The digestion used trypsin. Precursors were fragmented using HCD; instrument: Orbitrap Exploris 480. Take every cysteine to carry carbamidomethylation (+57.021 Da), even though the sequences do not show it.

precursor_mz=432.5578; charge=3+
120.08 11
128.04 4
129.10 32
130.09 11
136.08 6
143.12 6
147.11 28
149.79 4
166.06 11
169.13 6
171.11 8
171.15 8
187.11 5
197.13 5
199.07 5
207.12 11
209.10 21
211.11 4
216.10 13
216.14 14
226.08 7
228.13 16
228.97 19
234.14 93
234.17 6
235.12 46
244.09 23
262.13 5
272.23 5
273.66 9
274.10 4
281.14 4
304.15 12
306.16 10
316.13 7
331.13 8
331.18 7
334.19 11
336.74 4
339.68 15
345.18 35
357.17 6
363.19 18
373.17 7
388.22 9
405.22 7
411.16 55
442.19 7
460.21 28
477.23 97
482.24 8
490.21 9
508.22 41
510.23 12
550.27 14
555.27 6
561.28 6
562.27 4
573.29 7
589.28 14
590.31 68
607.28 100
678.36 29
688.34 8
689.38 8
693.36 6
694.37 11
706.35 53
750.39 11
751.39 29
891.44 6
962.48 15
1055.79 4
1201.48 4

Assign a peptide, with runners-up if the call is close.
VPHASDVLNESK (0.99)

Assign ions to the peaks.
147.11 = y1, 234.14 = y2, 363.19 = y3, 477.23 = y4, 590.31 = y5, 689.38 = y6, 891.44 = y8, 962.48 = y9, 550.27 = y10²⁺, 197.13 = b2, 334.19 = b3, 405.22 = b4, 607.28 = b6, 304.15 = b6²⁺, 706.35 = b7, 129.10 = y1-H2O, 130.09 = y1-NH3, 216.14 = y2-H2O, 345.18 = y3-H2O, 460.21 = y4-NH3, 573.29 = y5-NH3, 589.28 = b6-H2O, 688.34 = b7-H2O, 169.13 = a2, 678.36 = a7, 207.12 = internal-PH-CO, 209.10 = internal-HA, 216.10 = internal-NE-CO, 226.08 = internal-NE-H2O, 228.13 = internal-LN, 235.12 = internal-PH, 244.09 = internal-NE, 274.10 = internal-ASD, 306.16 = internal-PHA, 331.13 = internal-NES, 357.17 = internal-LNE, 373.17 = internal-ASDV, 411.16 = internal-HASD, 508.22 = internal-PHASD

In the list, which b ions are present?
b2, b3, b4, b6 and b7.

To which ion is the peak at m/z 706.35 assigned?
Identity of m/z 706.35: b7 - the first 7 residues (VPHASDV), charge 1+.

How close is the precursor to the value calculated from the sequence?
The expected m/z is 432.5579, making the error -0.1 ppm.